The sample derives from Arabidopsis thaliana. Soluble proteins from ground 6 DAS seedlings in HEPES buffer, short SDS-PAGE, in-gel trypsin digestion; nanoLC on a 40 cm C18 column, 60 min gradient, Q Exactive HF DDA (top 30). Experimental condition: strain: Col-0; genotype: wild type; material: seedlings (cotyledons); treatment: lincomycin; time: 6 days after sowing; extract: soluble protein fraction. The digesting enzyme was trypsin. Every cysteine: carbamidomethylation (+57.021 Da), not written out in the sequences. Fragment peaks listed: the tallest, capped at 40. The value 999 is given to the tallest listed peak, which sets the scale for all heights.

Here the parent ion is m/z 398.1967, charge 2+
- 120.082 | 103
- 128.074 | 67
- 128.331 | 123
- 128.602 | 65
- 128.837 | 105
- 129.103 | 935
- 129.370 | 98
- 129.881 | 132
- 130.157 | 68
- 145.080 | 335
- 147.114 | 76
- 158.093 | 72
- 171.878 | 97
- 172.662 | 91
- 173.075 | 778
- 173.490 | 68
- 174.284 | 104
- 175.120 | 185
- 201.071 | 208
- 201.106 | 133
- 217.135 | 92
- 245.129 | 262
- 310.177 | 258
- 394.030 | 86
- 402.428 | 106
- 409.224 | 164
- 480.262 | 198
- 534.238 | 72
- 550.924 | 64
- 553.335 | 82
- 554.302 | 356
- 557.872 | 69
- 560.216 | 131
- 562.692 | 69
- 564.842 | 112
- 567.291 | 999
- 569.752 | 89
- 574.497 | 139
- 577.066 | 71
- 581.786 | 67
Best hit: none found
Observed mass: 794.379 Da